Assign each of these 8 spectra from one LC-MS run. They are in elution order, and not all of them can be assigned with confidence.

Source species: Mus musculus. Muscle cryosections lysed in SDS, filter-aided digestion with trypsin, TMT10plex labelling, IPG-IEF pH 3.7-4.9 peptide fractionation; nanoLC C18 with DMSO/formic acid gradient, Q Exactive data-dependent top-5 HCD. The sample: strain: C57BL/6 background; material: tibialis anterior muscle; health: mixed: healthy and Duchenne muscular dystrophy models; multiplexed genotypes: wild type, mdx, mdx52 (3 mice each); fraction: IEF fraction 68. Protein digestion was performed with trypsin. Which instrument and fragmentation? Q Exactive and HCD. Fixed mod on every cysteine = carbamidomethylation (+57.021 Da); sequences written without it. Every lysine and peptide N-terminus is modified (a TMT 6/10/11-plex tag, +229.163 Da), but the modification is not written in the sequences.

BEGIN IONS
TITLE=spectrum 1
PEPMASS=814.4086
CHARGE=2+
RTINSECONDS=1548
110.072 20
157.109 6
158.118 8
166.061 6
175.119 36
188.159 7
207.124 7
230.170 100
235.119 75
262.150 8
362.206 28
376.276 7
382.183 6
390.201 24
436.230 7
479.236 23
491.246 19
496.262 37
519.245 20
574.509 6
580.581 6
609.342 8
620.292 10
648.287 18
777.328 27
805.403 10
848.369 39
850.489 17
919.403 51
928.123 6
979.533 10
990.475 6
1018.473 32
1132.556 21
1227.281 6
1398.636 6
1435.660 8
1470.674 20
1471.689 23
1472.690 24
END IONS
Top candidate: CEEEAAVLPHSR picked at isotope +1
Confidence in the match: 0.99
Intensity explained: 80%; Protein match: LIM and calponin homology domains-containing protein 1 (Limch1, Q3UH68)
Annotation: 110.072 Imm-H; 157.109 y1-H2O; 175.119 y1; 207.124 PH-CO internal; 230.170 cleaved tag; 235.119 PH internal; 262.150 y2; 362.206 a1; 382.183 y3-NH3; 390.201 b1; 479.236 y4-NH3; 491.246 a2; 496.262 y4; 519.245 b2; 609.342 y5; 620.292 a3; 648.287 b3; 777.328 b4; 805.403 precursor-NH3 2+; 848.369 b5; 850.489 y8; 919.403 b6; 979.533 y9; 990.475 a7; 1018.473 b7

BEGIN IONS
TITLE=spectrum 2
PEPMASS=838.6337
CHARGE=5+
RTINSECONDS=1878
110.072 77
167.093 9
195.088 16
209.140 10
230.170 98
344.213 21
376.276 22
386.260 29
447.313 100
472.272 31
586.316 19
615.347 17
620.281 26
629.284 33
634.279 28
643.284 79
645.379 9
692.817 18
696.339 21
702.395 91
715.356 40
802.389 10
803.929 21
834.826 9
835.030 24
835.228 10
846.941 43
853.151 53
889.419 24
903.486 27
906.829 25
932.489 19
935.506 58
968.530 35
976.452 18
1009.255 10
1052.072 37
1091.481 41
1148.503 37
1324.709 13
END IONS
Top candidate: NQGGESSSN(+0.98)GHVSCPKPSIISSDGGKGPSEDAK picked at isotope +1
Confidence in the match: 0.90
Intensity explained: 86%; Protein match: Filamin-A-interacting protein 1 (Filip1, Q9CS72)
Annotation: 110.072 Imm-H; 167.093 GH-CO internal; 195.088 GH internal; 230.170 cleaved tag; 344.213 b1; 376.276 y1; 447.313 y2; 472.272 b2; 586.316 b4; 615.347 CPK internal; 634.279 b11-H2O 2+; 643.284 b11 2+; 645.379 y8 2+; 692.817 b12 2+; 702.395 y10 2+; 715.356 b5; 802.389 b6; 834.826 precursor-H2O 5+; 835.030 precursor-NH3 5+; 835.228 precursor-NH3 5+ 13C; 846.941 y13 2+; 853.151 y19 3+; 889.419 b7; 903.486 y14 2+; 932.489 y7; 935.506 y21 3+; 968.530 y22 3+; 976.452 b8; 1052.072 y17 2+; 1091.481 b9; 1148.503 b10

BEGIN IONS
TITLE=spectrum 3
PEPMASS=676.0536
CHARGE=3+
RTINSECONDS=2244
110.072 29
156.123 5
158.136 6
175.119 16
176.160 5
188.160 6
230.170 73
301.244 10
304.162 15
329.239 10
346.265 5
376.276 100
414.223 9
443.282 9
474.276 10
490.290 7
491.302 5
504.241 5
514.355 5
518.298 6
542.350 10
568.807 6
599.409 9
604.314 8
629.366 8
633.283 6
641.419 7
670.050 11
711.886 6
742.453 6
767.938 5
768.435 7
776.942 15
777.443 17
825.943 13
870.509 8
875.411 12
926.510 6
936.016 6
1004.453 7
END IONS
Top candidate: VNVVEQEKIDK plus a calcium ion in place of two protons (+37.947 Da), site not determined
Confidence in the match: 0.90
Annotation: 230.170 cleaved tag; 301.244 a1; 329.239 b1; 376.276 y1; 443.282 b2; 474.276 y2-NH3; 491.302 y2; 514.355 a3; 542.350 b3; 641.419 b4; 670.050 precursor-H2O 3+; 711.886 b8 2+; 768.435 b9 2+; 825.943 b10 2+

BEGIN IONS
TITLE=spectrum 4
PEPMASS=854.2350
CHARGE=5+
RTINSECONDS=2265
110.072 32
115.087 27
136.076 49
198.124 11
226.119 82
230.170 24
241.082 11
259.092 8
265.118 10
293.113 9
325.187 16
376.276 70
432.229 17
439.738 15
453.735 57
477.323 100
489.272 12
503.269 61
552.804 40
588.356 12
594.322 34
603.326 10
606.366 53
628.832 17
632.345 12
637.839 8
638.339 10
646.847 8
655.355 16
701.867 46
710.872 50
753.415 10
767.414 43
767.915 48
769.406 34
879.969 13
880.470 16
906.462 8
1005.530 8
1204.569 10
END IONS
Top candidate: SDVTHHVVTSQLPQVPSGAGSRPVGEQEEEEYETK picked at isotope +2
Confidence in the match: 0.90
Intensity explained: 91%; Protein match: E3 ubiquitin-protein ligase HECTD1 (Hectd1, Q69ZR2)
Annotation: 110.072 Imm-H; 136.076 Imm-Y; 198.124 PQ-CO internal; 226.119 PQ internal; 230.170 cleaved tag; 241.082 EE-H2O internal; 259.092 EE internal; 265.118 EY-CO internal; 293.113 EY internal; 325.187 PQV internal; 376.276 y1; 432.229 b2; 453.735 b6 2+; 477.323 y2; 503.269 b7 2+; 552.804 b8 2+; 588.356 y3-H2O; 594.322 b9-H2O 2+; 603.326 b9 2+; 606.366 y3; 632.345 b4; 637.839 b10-H2O 2+; 638.339 b10-H2O 2+ 13C; 646.847 b10 2+; 701.867 b11-H2O 2+; 710.872 b11 2+; 767.414 b12 2+; 767.915 b12 2+ 13C; 769.406 b5; 879.969 b14 2+; 880.470 b14 2+ 13C; 906.462 b6; 1005.530 b7; 1204.569 y20 2+

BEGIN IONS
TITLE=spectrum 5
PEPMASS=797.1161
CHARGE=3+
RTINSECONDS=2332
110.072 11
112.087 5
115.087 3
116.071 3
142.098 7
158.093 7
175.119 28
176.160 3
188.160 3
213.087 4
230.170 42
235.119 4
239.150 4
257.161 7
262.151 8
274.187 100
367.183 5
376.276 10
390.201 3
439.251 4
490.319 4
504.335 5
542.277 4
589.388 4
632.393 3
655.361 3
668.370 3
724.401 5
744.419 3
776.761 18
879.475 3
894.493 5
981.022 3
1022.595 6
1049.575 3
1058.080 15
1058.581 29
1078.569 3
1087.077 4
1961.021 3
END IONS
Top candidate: EKVTLECELSRPVDVR picked at isotope +1
Confidence in the match: 0.60
Annotation: 112.087 Imm-R-NH3; 158.093 y1-NH3; 175.119 y1; 230.170 cleaved tag; 257.161 y2-NH3; 274.187 y2; 724.401 b8 2+; 1049.575 b14-NH3 2+; 1058.080 b14 2+; 1058.581 b14 2+ 13C

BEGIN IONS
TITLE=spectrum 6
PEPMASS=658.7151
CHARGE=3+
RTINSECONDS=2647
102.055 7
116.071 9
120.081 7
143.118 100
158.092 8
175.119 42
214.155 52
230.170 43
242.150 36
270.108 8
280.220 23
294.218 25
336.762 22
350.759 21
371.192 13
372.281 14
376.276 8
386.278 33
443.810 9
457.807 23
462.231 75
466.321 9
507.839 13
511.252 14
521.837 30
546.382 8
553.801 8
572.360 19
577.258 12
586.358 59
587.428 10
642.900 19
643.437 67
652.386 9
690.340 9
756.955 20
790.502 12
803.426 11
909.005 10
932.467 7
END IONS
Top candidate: KIAE(+14.02)QELLDASER
Confidence in the match: 0.90
Intensity explained: 50%
Annotation: 102.055 Imm-E; 158.092 y1-NH3; 175.119 y1; 230.170 cleaved tag; 294.218 b1 2+; 350.759 b2 2+; 371.192 QEL internal; 386.278 b3 2+; 457.807 b4 2+; 462.231 y4; 521.837 b5 2+; 577.258 y5; 586.358 b6 2+; 587.428 b1; 642.900 b7 2+; 690.340 y6; 756.955 b9 2+; 803.426 y7; 932.467 y8

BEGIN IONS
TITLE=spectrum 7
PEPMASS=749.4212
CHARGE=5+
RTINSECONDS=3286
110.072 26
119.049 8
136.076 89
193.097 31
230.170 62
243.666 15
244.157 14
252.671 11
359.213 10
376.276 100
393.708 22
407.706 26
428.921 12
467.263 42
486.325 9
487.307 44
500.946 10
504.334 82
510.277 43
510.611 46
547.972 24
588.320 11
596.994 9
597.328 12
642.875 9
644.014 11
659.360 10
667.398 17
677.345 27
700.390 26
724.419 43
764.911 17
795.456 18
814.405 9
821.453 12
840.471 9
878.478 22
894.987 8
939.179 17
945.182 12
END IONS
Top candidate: EFGGGHIKDELFGTVKDDLSLAGYQK picked at isotope +2
Confidence in the match: 0.99
Intensity explained: 87%; Protein match: Twinfilin-2 (Twf2, Q9Z0P5)
Annotation: 110.072 Imm-H; 136.076 Imm-Y; 230.170 cleaved tag; 244.157 y2-NH3 2+; 252.671 y2 2+; 359.213 b1; 376.276 y1; 407.706 b6 2+; 428.921 b8 3+; 467.263 b9 3+; 486.325 y2-H2O; 487.307 y2-NH3; 504.334 y2; 510.277 b10 3+; 510.611 b10 3+ 13C; 547.972 b11 3+; 588.320 KDD internal; 596.994 b12 3+; 597.328 b12 3+ 13C; 642.875 b8 2+; 667.398 y3; 677.345 b5; 700.390 b9 2+; 724.419 y4; 764.911 b10 2+; 795.456 y5; 814.405 b6; 821.453 b11 2+; 878.478 b18 3+; 894.987 b12 2+; 945.182 b20 3+

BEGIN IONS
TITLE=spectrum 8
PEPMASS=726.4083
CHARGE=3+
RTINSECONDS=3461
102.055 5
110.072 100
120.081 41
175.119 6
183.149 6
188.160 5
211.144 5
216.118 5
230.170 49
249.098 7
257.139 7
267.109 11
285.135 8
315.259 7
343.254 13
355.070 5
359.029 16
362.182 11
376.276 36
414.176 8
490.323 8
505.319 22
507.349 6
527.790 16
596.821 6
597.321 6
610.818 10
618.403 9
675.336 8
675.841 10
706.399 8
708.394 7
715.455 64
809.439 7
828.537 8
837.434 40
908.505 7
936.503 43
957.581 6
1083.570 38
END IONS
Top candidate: IFW(+31.99)EVFHELPLEK
Confidence in the match: 0.90
Intensity explained: 87%; Protein match: Probable E3 ubiquitin-protein ligase HERC4 (Herc4, Q6PAV2)
Annotation: 102.055 Imm-E; 110.072 Imm-H; 120.081 Imm-F; 183.149 LP-CO internal; 211.144 LP internal; 230.170 cleaved tag; 249.098 HE-H2O internal; 257.139 FH-CO internal; 267.109 HE internal; 285.135 FH internal; 315.259 a1; 343.254 b1; 376.276 y1; 414.176 FHE internal; 490.323 b2; 505.319 y2; 610.818 b7 2+; 618.403 y3; 675.336 b8 2+; 675.841 b8 2+ 13C; 708.394 b3; 715.455 y4; 809.439 a4; 828.537 y5; 837.434 b4; 908.505 a5; 936.503 b5; 957.581 y6; 1083.570 b6